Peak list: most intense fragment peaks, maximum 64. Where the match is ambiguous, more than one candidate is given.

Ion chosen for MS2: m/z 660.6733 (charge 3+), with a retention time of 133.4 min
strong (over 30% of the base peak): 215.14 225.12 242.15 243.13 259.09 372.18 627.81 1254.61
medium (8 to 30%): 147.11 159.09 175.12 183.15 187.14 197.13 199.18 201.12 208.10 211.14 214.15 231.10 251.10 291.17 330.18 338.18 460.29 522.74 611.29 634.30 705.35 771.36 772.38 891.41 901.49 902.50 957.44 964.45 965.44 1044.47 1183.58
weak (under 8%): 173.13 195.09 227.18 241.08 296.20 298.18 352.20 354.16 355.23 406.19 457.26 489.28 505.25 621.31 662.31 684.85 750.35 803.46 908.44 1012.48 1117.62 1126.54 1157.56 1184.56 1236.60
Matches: {"IQIEEIPISWHEVDGSK": "99%"}
Elemental formula: C89H138N22O29 | Calculated monoisotopic mass: 1979.0000 Da | Mass error: -1.0 ppm | Backbone bonds with an ion: 11 of 16 | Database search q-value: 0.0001 | From protein: Dolichyl-phosphate beta-glucosyltransferase (ALG5, P40350) | Location: 286-302 | Taxon: Saccharomyces cerevisiae | Measured neutral mass: 1978.998 Da | Stretches of unproven order: I1-Q2, E4-I6, E12-V13, G15-S16
Fragment ions: 147.11 y1; 159.09 immonium W; 173.13 internal IS-CO; 183.15 internal IP-CO; 195.09 y4-NH3 2+; 201.12 internal IS; 211.14 internal IP; 214.15 a2; 215.14 internal IE-CO; 225.12 b2-NH3; 231.10 internal EE-CO; 241.08 internal EE-H2O; 242.15 b2; 243.13 internal IE; 259.09 internal EE; 291.17 y3; 298.18 internal PIS; 354.16 internal IEE-H2O; 355.23 b3; 372.18 internal IEE; 406.19 y4; 522.74 y9 2+; 621.31 internal PISWH; 627.81 y11 2+; 634.30 y6; 750.35 internal PISWHE; 771.36 y7; 908.44 b16-H2O 2+; 957.44 y8; 1044.47 y9; 1157.56 y10; 1236.60 y11-H2O; 1254.61 y11

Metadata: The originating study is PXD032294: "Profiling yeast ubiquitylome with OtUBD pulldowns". The origin of the sample is Saccharomyces cerevisiae. Experimental condition: material: whole cell lysate, affinity pulldown eluate; medium: YPD; time: mid-exponential phase. Cleaved with trypsin. Measurements were performed with Q Exactive as the instrument.